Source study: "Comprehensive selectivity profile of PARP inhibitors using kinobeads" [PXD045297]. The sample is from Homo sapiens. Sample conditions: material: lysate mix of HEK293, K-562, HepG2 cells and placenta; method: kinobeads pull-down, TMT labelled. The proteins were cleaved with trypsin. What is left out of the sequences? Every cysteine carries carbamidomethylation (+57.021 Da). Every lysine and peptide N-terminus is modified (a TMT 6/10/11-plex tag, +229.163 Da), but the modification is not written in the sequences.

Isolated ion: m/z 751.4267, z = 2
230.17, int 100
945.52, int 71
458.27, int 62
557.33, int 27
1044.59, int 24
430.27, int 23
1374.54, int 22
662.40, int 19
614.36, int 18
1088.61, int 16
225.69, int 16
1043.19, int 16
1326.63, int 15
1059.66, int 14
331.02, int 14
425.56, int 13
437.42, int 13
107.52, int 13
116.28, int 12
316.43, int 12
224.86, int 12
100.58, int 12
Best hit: PMVGPEAGGTK
Certainty: fair
Alternative assignments: nothing close
Measured neutral mass: 1500.839 Da
Ion assignments: 230.17: tag ion; 945.52: y8; 458.27: b2; 557.33: b3; 1044.59: y9; 430.27: a2; 662.40: y5; 614.36: b4